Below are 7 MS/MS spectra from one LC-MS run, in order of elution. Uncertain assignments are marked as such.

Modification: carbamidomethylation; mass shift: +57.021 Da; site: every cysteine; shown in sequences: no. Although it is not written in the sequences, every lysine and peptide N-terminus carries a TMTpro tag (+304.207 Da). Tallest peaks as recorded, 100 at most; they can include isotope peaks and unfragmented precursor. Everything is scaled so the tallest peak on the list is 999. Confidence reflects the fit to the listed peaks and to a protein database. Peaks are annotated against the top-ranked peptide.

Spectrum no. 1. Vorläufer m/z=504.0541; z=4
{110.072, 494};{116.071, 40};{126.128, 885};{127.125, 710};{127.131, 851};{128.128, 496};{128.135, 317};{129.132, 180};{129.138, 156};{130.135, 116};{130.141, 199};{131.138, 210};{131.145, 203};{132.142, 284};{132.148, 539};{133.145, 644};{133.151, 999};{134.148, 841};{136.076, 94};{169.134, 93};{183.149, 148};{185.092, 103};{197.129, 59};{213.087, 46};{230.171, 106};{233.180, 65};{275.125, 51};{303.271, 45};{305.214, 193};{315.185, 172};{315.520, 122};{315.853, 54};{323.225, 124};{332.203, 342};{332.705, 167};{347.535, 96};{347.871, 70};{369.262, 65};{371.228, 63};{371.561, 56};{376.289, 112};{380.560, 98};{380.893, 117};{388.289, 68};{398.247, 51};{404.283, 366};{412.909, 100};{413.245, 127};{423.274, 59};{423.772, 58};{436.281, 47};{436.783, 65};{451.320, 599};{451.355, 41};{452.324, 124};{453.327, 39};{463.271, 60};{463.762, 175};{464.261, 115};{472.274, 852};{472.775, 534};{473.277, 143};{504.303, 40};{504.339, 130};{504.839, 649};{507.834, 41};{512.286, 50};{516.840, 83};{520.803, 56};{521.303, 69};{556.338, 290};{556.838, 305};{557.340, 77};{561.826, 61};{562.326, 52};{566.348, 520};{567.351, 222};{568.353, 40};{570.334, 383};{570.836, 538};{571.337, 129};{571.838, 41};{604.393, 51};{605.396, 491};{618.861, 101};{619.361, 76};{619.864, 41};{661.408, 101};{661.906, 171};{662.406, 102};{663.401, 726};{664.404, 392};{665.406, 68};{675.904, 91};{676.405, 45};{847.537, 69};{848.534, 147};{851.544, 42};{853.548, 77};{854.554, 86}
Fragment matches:
tag reporter 133.151
tag reporter 126.128
b5^2+ 472.274
tag reporter 127.131
tag reporter 134.148
y3 663.401
tag reporter 127.125
tag reporter 133.145
y1 451.320
tag reporter 132.148
b7^2+ isotope 570.836
b5^2+ isotope 472.775
y2 566.348
tag reporter 128.128
y3 isotope 664.404
b7^2+ 570.334
y3^2+ 332.203
tag reporter 128.135
tag reporter 132.142
y2 isotope 567.351
tag reporter 131.138
tag reporter 131.145
tag reporter 130.141
cleaved tag 305.214
tag reporter 129.132
b5-17^2+ 463.762
b5^3+ 315.185
y3^2+ isotope 332.705
tag reporter 129.138
b5^2+ 2nd isotope 473.277
b7^2+ 2nd isotope 571.337
b8^3+ isotope 413.245
y1 isotope 452.324
b5^3+ isotope 315.520
b7^3+ isotope 380.893
tag reporter 130.135
b5-17^2+ isotope 464.261
int DP-28 185.092
b8^2+ 618.861
b8^3+ 412.909
b7^3+ 380.560
b6^3+ 347.535
int PV-28 169.134
b8^2+ isotope 619.361
b6^3+ isotope 347.871
b6^2+ isotope 521.303
y3 2nd isotope 665.406
b7-17^2+ 561.826
b5-18^2+ 463.271
int PV 197.129
b6^2+ 520.803
b5^3+ 2nd isotope 315.853
b7-17^2+ isotope 562.326
b6-17^2+ 512.286
int DP 213.087
b7^2+ 3rd isotope 571.838
b8^2+ 2nd isotope 619.864
y2 2nd isotope 568.353
y1 2nd isotope 453.327
Leading candidate: RRPNDPVPIPDK isolated at M+1, firm
Mods: only the fixed ones
Protein: Sin3 histone deacetylase corepressor complex component SDS3 (SUDS3, Q9H7L9)

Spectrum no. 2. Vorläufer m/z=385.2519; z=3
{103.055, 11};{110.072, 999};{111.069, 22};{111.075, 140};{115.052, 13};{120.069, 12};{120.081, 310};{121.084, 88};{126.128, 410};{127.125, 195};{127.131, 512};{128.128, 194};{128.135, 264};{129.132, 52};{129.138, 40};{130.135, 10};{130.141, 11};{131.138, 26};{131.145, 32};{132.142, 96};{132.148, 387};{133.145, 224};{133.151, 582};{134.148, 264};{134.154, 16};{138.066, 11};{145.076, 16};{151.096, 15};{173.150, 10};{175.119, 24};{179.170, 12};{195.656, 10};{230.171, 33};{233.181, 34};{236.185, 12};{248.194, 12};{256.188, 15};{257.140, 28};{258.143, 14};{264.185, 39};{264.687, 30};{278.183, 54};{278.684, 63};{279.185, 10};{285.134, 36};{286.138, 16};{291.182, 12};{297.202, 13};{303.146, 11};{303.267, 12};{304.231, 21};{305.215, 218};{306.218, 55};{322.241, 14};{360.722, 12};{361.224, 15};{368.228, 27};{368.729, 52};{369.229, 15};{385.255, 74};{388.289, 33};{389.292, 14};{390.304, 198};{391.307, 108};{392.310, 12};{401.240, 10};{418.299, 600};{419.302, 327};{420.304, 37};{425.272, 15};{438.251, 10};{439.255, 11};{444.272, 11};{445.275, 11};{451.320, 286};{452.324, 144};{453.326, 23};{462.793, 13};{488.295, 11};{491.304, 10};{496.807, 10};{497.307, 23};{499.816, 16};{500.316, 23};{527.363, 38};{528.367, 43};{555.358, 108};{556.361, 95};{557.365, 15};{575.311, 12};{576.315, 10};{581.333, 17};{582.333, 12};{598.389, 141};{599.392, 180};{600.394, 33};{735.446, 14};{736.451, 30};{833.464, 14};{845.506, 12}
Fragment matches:
Imm-H 110.072
b1 418.299
tag reporter 133.151
tag reporter 127.131
tag reporter 126.128
tag reporter 132.148
b1 isotope 419.302
tag reporter 128.135
tag reporter 134.148
tag reporter 133.145
cleaved tag 305.215
a1 390.304
tag reporter 127.125
tag reporter 128.128
y5 599.392
Imm-H isotope 111.075
a1 isotope 391.307
b2 555.358
tag reporter 132.142
cleaved tag isotope 306.218
b2^2+ 278.183
tag reporter 129.132
y6^2+ 368.729
tag reporter 129.138
a2 527.363
b1 2nd isotope 420.304
y5 isotope 600.394
tag reporter 131.145
y6 736.451
y3-17 368.228
tag reporter 131.138
y1 175.119
tag reporter 134.154
y6^2+ isotope 369.229
a1 2nd isotope 392.310
tag reporter 130.141
tag reporter 130.135
Leading candidate: LHITIPR, tentative

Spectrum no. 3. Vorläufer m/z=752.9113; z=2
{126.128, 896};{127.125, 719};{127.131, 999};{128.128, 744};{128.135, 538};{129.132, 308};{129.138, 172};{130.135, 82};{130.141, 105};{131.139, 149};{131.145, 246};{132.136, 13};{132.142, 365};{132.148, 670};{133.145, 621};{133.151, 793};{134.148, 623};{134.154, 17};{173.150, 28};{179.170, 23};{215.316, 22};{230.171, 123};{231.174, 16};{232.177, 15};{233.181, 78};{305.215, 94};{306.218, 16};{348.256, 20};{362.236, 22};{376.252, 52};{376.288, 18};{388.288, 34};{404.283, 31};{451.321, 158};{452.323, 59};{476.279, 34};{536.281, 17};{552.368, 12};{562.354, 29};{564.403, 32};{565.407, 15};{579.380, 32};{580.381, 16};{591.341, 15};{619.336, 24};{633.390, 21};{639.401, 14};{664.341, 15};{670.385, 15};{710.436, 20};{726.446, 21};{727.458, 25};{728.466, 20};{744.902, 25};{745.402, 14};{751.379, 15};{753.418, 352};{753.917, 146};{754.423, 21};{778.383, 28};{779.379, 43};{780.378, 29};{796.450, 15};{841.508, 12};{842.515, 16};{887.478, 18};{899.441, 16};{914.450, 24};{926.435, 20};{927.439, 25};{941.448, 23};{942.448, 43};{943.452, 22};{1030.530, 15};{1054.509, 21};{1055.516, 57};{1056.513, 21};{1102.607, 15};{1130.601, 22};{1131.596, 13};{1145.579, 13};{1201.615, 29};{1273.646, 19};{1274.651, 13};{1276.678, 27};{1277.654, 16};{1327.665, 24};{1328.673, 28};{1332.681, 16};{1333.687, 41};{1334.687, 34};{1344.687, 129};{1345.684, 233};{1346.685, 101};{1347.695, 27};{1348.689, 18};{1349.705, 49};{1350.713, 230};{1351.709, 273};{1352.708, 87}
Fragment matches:
tag reporter 127.131
tag reporter 126.128
tag reporter 133.151
tag reporter 128.128
tag reporter 127.125
tag reporter 132.148
tag reporter 134.148
tag reporter 133.145
tag reporter 128.135
tag reporter 132.142
tag reporter 129.132
tag reporter 131.145
tag reporter 129.138
y1 451.321
tag reporter 131.139
tag reporter 130.141
cleaved tag 305.215
tag reporter 130.135
y1 isotope 452.323
b2 476.279
y2 579.380
y2-17 562.354
b3 619.336
b1 362.236
y3 726.446
b5 926.435
tag reporter 134.154
cleaved tag isotope 306.218
y2 isotope 580.381
a3 591.341
tag reporter 132.136
Leading candidate: GNE[+14.0157]CFQK, good
Mods: methylation on E3
Protein: Stress-induced-phosphoprotein 1 (STIP1, P31948)

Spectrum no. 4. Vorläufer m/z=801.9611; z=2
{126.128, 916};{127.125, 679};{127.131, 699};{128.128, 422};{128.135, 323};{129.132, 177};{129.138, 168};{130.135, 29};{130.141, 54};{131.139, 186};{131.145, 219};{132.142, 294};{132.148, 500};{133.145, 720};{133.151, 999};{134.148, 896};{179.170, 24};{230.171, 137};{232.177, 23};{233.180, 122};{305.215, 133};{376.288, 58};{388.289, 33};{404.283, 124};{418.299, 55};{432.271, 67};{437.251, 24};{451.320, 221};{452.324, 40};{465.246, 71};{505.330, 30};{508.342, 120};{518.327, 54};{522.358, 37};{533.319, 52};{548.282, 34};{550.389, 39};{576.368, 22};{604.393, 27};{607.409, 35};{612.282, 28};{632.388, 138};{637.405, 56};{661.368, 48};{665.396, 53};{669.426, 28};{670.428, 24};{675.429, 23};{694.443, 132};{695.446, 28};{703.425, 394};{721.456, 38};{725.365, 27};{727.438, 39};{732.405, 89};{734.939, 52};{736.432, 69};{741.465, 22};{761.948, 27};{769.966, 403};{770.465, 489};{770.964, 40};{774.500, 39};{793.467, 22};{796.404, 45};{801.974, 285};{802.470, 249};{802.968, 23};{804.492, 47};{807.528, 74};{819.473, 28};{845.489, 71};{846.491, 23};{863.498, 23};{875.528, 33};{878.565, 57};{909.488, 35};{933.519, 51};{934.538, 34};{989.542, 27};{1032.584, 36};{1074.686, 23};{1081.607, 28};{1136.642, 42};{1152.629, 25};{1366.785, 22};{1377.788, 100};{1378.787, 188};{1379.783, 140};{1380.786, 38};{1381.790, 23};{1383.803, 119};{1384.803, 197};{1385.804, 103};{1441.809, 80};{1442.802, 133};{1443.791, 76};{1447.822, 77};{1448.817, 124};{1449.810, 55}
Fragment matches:
tag reporter 133.151
tag reporter 126.128
tag reporter 134.148
tag reporter 133.145
tag reporter 127.131
tag reporter 127.125
tag reporter 132.148
p-64^2+ isotope 770.465
tag reporter 128.128
p-64^2+ 769.966
tag reporter 128.135
tag reporter 132.142
y1 451.320
tag reporter 131.145
tag reporter 131.139
tag reporter 129.132
tag reporter 129.138
cleaved tag 305.215
y4 694.443
b4-64 732.405
y5 807.528
b5-64 845.489
b1 465.246
y6 878.565
tag reporter 130.141
b3-64 661.368
b4 796.404
p-64^2+ 2nd isotope 770.964
y1 isotope 452.324
y2 550.389
b5 909.488
b2-64 548.282
tag reporter 130.135
b2 612.282
y4 isotope 695.446
b7-64 989.542
b3 725.365
a1 437.251
y8-64 1074.686
b5-64 isotope 846.491
Leading candidate: CM[+15.9949]LALGSVK, fair

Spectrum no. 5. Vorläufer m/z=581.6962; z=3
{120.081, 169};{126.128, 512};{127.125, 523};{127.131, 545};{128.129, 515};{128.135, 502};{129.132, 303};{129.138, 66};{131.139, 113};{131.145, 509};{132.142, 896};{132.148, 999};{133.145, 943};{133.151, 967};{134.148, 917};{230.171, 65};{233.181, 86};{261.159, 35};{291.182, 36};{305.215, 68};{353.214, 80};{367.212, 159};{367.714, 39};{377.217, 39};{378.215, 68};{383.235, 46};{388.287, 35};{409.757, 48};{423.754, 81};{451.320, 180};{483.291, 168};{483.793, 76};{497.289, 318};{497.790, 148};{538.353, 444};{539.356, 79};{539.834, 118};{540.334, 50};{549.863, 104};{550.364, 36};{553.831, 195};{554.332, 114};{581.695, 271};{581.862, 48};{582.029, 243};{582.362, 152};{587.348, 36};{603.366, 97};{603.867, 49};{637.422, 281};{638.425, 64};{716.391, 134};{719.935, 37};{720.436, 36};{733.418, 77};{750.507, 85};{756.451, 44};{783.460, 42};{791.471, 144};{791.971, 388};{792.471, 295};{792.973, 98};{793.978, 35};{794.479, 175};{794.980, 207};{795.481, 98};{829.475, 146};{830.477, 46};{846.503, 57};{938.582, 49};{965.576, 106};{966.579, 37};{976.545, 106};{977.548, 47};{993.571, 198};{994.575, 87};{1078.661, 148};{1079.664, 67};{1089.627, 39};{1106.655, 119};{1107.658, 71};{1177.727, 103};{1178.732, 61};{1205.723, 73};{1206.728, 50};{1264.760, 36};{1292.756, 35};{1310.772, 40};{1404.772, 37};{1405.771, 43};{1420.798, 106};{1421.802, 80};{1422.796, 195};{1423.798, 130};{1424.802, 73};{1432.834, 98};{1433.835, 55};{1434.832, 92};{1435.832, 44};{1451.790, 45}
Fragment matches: no assignments
Leading candidate: unassigned

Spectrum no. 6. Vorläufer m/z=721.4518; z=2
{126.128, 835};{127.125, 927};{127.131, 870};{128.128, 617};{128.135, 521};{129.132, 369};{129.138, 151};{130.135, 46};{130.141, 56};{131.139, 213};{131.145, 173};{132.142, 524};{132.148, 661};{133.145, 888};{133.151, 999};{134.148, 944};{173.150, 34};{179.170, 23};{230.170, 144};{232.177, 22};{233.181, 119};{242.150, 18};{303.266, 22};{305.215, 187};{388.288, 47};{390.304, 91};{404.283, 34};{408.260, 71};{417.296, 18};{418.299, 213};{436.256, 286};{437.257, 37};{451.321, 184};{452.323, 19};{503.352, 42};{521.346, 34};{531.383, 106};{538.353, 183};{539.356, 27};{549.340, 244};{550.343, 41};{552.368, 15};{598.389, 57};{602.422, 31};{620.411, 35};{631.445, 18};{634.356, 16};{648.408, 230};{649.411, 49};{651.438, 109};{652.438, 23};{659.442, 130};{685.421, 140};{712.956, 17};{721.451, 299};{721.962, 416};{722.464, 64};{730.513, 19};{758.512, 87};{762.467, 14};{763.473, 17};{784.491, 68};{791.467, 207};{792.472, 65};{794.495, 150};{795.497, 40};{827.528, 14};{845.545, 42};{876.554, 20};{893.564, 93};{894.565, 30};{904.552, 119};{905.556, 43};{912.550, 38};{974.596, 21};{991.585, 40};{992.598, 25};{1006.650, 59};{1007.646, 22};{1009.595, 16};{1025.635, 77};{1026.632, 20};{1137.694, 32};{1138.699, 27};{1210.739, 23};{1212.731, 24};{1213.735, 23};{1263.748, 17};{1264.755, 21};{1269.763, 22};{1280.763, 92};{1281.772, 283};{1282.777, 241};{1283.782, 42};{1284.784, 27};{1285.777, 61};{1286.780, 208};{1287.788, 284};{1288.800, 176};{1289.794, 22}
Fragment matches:
tag reporter 133.151
tag reporter 134.148
tag reporter 127.125
tag reporter 133.145
tag reporter 127.131
tag reporter 126.128
tag reporter 132.148
tag reporter 128.128
tag reporter 132.142
tag reporter 128.135
tag reporter 129.132
p^2+ 721.451
b1 436.256
b2 549.340
b3 648.408
tag reporter 131.139
b4 791.467
cleaved tag 305.215
y1 451.321
y2 538.353
tag reporter 131.145
tag reporter 129.138
y4 794.495
b5 904.552
y3 651.438
y5 893.564
a1 408.260
b4 isotope 792.472
y6 1006.650
tag reporter 130.141
b3 isotope 649.411
tag reporter 130.135
b5 isotope 905.556
b2 isotope 550.343
y4 isotope 795.497
b6 991.585
b1 isotope 437.257
a3 620.411
a2 521.346
y5 isotope 894.565
y2 isotope 539.356
y3 isotope 652.438
y6 isotope 1007.646
a5 876.554
y1 isotope 452.323
a4 763.473
Leading candidate: MLVE[+14.0157]LSK, good
Mods: methylation on E4
Protein: T-complex protein 1 subunit delta (CCT4, P50991)

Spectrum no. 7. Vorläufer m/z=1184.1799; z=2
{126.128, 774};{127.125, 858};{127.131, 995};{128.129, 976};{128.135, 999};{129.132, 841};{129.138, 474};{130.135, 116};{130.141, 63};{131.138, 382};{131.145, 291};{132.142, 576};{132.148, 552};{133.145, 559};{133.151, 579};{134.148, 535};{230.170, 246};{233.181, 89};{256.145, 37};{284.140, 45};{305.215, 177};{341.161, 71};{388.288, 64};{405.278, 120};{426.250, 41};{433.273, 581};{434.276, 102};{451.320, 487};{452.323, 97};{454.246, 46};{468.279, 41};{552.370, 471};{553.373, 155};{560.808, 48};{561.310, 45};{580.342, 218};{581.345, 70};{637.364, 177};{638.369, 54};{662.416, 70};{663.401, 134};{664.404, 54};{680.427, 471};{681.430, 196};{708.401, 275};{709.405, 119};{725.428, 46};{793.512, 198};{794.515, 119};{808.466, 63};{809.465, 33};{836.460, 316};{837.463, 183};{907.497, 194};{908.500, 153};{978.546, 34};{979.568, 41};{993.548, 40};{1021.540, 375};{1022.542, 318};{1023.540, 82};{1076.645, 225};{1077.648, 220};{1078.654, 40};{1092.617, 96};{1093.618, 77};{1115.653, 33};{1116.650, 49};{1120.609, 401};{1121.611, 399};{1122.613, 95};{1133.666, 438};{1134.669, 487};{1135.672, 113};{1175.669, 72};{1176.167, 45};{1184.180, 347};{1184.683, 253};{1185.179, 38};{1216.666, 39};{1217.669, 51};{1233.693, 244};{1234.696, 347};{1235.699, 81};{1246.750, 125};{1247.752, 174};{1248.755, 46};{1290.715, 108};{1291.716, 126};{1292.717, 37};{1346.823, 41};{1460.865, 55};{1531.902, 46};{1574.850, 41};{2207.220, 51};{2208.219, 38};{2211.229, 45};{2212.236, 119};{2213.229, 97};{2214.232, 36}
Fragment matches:
tag reporter 128.135
tag reporter 127.131
tag reporter 128.129
tag reporter 127.125
tag reporter 129.132
tag reporter 126.128
b1 433.273
tag reporter 133.151
tag reporter 132.142
tag reporter 133.145
tag reporter 132.148
tag reporter 134.148
y1 451.320
y7 isotope 1134.669
tag reporter 129.138
y2 552.370
y3 680.427
y7 1133.666
b8 1120.609
b8 isotope 1121.611
tag reporter 131.138
b7 1021.540
b9 isotope 1234.696
b7 isotope 1022.542
b5 836.460
tag reporter 131.145
b4 708.401
b9 1233.693
y6 1076.645
y6 isotope 1077.648
b2 580.342
y4 793.512
y3 isotope 681.430
b6 907.497
b5 isotope 837.463
cleaved tag 305.215
b3 637.364
y8 isotope 1247.752
y2 isotope 553.373
b6 isotope 908.500
y3-17 663.401
b10 isotope 1291.716
y8 1246.750
a1 405.278
y4 isotope 794.515
b4 isotope 709.405
tag reporter 130.135
y7 2nd isotope 1135.672
b10 1290.715
b1 isotope 434.276
y1 isotope 452.323
a8 1092.617
b8 2nd isotope 1122.613
b7 2nd isotope 1023.540
b9 2nd isotope 1235.699
a8 isotope 1093.618
int GPW 341.161
b2 isotope 581.345
y3-18 662.416
tag reporter 130.141
a5 808.466
y3-17 isotope 664.404
b3 isotope 638.369
b9-17 isotope 1217.669
y7-18 isotope 1116.650
int IGPW 454.246
y8 2nd isotope 1248.755
int PW 284.140
y6 2nd isotope 1078.654
a7 993.548
b9-17 1216.666
int PW-28 256.145
b10 2nd isotope 1292.717
a5 isotope 809.465
y7-18 1115.653
Leading candidate: QFGAQANVIGPWIQTK isolated at M+1, good
Mods: only the fixed ones
Protein: Alpha-actinin-1 (ACTN1, P12814)

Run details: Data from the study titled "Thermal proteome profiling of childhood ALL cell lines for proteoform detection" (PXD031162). This sample is of Homo sapiens origin. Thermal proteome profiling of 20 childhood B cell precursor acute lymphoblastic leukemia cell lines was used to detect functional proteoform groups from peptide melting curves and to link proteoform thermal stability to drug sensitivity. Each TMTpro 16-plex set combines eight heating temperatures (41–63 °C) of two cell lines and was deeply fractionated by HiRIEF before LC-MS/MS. Experimental condition: material: cells; health: childhood B cell precursor acute lymphoblastic leukemia; extract: soluble protein after heat treatment; fraction: 56. The proteins underwent trypsin digestion. These are HCD spectra acquired on Q Exactive HF.